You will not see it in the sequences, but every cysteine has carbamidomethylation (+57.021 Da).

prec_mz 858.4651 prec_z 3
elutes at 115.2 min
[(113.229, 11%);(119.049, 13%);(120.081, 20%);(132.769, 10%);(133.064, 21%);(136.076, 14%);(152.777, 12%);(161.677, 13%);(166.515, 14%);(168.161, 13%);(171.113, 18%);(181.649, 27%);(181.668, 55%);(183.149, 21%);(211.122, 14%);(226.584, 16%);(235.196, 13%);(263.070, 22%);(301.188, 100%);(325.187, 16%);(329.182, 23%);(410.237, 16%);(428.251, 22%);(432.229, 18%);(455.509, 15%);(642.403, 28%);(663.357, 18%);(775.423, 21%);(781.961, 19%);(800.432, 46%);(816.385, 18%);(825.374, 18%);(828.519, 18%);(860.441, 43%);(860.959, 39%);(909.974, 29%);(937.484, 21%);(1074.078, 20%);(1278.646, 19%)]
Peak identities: 301.188 y3 | 432.229 y4 | 800.432 y8 | 937.484 y9 | 1278.646 y13 | 860.441 y18²⁺ | 909.974 y19²⁺ | 171.113 b2 | 329.182 b4 | 428.251 b5 | 410.237 b5-H2O
Suggested sequence: VATGVLDVVGALAEQAAAHPSAIMPGK
Estimated confidence: good
Not ruled out: -
Modified residues: none | Molecular formula: C113H189N31O35S | Calculated monoisotopic mass: 2572.3683 Da | Matched intensity: 40% | Backbone bonds with an ion: 10 of 26 | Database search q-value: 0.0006 | Protein's organism: Mycobacterium tuberculosis | Order not fixed by the main ion series: V1-A2, T3-G4, L6-V8, G10-E14, Q15-A18, P20-I23, P25-K27

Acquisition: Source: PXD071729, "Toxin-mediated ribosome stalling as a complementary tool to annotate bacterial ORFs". The sample was prepared from Mycobacterium tuberculosis H37Rv. The digest was prepared with trypsin. Instrument: Orbitrap Eclipse.